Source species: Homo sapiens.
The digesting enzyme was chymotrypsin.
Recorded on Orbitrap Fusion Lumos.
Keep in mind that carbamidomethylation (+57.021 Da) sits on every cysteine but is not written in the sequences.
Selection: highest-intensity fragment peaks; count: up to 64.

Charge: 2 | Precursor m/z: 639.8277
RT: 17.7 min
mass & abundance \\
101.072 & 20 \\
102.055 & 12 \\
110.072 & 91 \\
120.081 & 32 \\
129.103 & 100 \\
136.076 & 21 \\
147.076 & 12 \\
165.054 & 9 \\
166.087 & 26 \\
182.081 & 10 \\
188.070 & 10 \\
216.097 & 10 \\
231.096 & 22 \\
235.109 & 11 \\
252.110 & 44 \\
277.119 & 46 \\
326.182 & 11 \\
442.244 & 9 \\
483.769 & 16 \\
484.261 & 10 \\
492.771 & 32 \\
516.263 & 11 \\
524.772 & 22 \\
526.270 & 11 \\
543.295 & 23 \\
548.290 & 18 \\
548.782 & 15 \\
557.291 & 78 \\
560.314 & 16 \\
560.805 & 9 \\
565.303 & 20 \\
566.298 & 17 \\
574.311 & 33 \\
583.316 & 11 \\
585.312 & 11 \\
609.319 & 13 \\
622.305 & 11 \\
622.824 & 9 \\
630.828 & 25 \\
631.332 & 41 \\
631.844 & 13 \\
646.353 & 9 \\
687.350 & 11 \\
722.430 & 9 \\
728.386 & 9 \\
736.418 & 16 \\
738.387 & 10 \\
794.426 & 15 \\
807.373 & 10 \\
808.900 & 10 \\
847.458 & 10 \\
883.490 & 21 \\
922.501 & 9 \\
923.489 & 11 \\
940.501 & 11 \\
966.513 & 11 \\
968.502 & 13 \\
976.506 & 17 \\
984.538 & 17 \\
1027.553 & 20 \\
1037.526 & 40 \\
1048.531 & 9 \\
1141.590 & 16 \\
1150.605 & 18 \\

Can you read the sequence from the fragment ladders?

Precursor at m/z 639.8277 and 2+, hence neutral mass 1277.641 Da.

Here is the y series, read from the C-terminus and starting from water plus a proton (19.018):
y1 166.087: +147.069 = F
y ion 1027.553: +861.466 = a stretch of undetermined residues
y ion 1141.590: +114.037 = N
Gap from the last y ion to MH+: 137.06 = H

b series read N-terminus first; origin at a proton (1.007):
b2 252.110: +251.103 = maybe H + N; order not shown
b ion 736.418: +484.308 = a stretch of undetermined residues
b ion 883.490: +147.072 = F
b ion 984.538: +101.048 = T
What is left from the last b ion to MH+ less water: 276.10 = maybe E + F; order not shown

Given the precursor mass, the b ion at 984.538 and the y ion at 166.087 break bonds that are 129.03 apart: E

Sequence with mass gaps: HN<484.308>FTEF.

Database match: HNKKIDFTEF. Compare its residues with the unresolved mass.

KKID accounts for the 484.308 gap (calc. 484.301).
Whole peptide: calculated 1277.640 Da, measured 1277.641.

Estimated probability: 99%
Fragment ions: 166.087 y1 +F, 1027.553 y8, 1141.590 y9 +N, 252.110 b2 +HN, 736.418 b6, 883.490 b7 +F, 442.244 b7++, 984.538 b8 +T, 492.771 b8++, 557.291 b9++ +E, 277.119 y2-H2O, 966.513 b8-H2O, 483.769 b8-H2O++, 484.261 b8-NH3++, 548.290 b9-H2O++, 548.782 b9-NH3++, 630.828 prec-H2O++, 102.055 imm. E, 110.072 imm. H, 120.081 imm. F